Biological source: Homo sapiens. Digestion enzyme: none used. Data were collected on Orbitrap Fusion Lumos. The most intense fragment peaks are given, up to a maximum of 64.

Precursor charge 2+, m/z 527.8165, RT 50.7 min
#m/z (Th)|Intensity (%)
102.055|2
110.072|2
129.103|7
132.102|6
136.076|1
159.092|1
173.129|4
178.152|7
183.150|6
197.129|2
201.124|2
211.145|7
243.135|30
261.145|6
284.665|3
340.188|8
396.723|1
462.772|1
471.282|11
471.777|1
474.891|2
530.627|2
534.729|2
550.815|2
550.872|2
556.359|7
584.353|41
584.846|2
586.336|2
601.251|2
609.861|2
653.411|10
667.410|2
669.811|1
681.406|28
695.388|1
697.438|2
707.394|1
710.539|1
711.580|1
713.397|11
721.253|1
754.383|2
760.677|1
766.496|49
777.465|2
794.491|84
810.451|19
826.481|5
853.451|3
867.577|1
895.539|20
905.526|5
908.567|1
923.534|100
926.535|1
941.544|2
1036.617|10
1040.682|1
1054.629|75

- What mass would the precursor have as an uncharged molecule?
  Applying (m/z − 1.00728) × 2 yields 1053.618 Da.

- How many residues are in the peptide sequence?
  9 amino acid residues.

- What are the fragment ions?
  132.102 → y1
261.145 → y2
471.282 → y4
926.535 → y8
584.353 → b5
681.406 → b6
794.491 → b7
923.534 → b8
243.135 → y2-H2O
777.465 → b7-NH3
905.526 → b8-H2O
556.359 → a5
653.411 → a6
766.496 → a7
895.539 → a8
1054.629 → parent
183.150 → int IP-CO
211.145 → int IP
340.188 → int EIP
102.055 → imm. E

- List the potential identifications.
  KRGEIPLEL
Conf.: very strong, 99%
Also possible: none in contention